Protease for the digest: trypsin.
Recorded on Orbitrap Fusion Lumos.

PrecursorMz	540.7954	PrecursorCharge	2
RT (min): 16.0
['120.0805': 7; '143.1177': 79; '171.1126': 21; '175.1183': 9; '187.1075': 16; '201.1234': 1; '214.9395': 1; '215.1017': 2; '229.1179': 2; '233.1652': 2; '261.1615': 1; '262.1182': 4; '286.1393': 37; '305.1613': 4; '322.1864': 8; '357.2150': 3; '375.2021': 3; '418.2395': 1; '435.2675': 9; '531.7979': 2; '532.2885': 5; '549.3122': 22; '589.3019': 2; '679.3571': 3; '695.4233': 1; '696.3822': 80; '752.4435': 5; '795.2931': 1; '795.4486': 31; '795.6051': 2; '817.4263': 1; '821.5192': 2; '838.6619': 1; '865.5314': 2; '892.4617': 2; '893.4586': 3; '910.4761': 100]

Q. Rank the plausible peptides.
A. GIDVFNLFR
Match probability: 99%

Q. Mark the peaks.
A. y7 910.4761, y5 696.3822, a2 143.1177, b3 286.1393, y6 795.4486, y4 549.3122, b2 171.1126, internal-DV-28 187.1075, y1 175.1183, y3 435.2675, y2 322.1864, F immonium 120.0805, internal-FN 262.1182, y2-17 305.1613, y5-17 679.3571, internal-FNL 375.2021, internal-DV 215.1017, y7-18 892.4617, internal-LF-28 233.1652, internal-ID 229.1179, y3-17 418.2395, internal-LF 261.1615, internal-ID-28 201.1234

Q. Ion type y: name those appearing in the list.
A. y1, y2, y3, y4, y5, y6 and y7.

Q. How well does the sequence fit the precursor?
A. Expected m/z 540.7955; deviation -0.1 ppm.